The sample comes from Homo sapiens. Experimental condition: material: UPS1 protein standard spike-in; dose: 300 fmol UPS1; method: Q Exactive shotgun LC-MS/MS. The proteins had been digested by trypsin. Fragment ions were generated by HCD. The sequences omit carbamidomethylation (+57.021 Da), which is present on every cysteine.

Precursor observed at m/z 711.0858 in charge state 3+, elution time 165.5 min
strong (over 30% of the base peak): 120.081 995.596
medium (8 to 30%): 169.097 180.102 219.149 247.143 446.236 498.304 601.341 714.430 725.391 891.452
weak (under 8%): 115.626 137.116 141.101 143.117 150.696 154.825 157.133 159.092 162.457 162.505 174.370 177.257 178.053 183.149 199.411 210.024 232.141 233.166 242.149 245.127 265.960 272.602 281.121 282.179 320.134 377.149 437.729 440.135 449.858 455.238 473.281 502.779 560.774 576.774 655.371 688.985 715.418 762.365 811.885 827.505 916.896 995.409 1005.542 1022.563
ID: QIIQQNPSLLPALLQQIGR at M+1, highly likely, 90%
Calculated mass: 2129.2321 Da
Source protein: UV excision repair protein RAD23 homolog B (RAD23B, P54727)
Position in protein: 290-308
Organism: Homo sapiens
Measured neutral mass: 2130.236 Da (M+1 peak)
Assignments: y2 at 232.14; b2 at 242.15; int LPA at 282.18; y4 at 473.28; y9(2+) at 498.30; y5 at 601.34; y6 at 714.43; b6 at 725.39; y7 at 827.51; y9 at 995.60; b9-NH3 at 1005.54; b9 at 1022.56